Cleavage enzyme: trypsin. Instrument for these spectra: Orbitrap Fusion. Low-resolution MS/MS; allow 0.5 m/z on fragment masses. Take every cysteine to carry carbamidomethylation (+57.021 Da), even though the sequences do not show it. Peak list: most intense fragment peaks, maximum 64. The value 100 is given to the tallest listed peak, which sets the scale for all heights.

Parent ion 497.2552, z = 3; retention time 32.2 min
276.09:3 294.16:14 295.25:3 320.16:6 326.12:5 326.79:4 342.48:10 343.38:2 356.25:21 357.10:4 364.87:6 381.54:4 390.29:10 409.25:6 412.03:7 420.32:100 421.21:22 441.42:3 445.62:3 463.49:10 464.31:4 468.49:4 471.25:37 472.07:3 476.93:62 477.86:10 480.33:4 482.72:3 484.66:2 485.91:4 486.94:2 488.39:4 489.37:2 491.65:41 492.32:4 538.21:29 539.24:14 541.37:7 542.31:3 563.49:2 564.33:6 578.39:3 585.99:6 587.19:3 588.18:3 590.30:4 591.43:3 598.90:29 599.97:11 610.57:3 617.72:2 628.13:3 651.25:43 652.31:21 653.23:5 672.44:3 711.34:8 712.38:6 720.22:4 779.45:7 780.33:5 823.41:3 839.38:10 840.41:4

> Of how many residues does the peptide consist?
11 amino acid residues.

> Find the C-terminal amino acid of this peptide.
K, that is, lysine.

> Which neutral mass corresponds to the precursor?
Computed: 1488.744 Da. Method: (m/z − 1.00728) × 3.

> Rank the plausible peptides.
YRPFFQIEDFK [confident, 99%]

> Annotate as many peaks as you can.
- 294.16: y2+
- 320.16: b2+
- 326.12: y5++
- 356.25: b5++
- 390.29: y6++
- 409.25: y3+
- 420.32: b6++
- 476.93: b7++
- 538.21: y4+
- 564.33: b4+
- 598.90: b9++
- 651.25: y5+
- 652.31: y5+ isotope
- 711.34: b5+
- 779.45: y6+
- 839.38: b6+
- 840.41: b6+ isotope

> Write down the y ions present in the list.
y2, y3, y4, y5 and y6.

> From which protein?
Citramalate synthase (B2M23_20195, A0AAC9QX62), residues 392 to 402; the same sequence is also encoded elsewhere (other genes: 2).

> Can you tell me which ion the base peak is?
The ion b6++ gives the peak at m/z 420.32; it corresponds to the first 6 residues (YRPFFQ), charge 2+.

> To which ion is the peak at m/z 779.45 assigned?
The peak at m/z 779.45 belongs to y6+, i.e. the last 6 residues (QIEDFK), charge 1+.